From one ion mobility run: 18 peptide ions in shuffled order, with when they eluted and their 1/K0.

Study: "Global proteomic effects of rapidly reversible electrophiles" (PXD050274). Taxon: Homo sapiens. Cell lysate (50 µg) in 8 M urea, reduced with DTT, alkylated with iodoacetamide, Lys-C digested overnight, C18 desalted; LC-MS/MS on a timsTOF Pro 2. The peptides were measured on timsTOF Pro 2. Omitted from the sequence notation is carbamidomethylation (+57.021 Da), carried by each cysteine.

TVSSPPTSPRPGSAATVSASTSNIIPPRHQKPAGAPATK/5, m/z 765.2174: 22.9 min, 1/K0 1.045
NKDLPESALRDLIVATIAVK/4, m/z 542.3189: 45.6 min, 1/K0 0.824
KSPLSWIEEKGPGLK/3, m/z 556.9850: 31.9 min, 1/K0 0.846
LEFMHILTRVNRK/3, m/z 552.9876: 30.0 min, 1/K0 0.833
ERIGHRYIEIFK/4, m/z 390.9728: 25.1 min, 1/K0 0.735
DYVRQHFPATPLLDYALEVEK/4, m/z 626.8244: 43.2 min, 1/K0 0.920
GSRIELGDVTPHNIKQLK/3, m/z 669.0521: 26.2 min, 1/K0 0.930
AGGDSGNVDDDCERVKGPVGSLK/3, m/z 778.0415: 21.8 min, 1/K0 0.959
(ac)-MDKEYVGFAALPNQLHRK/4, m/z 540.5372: 33.6 min, 1/K0 0.823
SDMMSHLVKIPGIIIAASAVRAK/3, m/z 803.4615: 42.3 min, 1/K0 1.093
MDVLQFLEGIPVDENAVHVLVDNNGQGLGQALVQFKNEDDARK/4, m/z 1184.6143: 53.3 min, 1/K0 1.037
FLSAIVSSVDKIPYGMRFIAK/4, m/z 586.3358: 43.3 min, 1/K0 0.906
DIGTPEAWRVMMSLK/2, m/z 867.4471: 43.2 min, 1/K0 1.194
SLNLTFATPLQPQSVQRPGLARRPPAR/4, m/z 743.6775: 42.8 min, 1/K0 0.955
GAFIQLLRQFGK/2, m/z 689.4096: 40.5 min, 1/K0 1.018
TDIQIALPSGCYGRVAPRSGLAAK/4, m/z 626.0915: 31.4 min, 1/K0 0.937
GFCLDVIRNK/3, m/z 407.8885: 30.2 min, 1/K0 0.737
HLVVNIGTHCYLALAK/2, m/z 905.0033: 31.9 min, 1/K0 1.176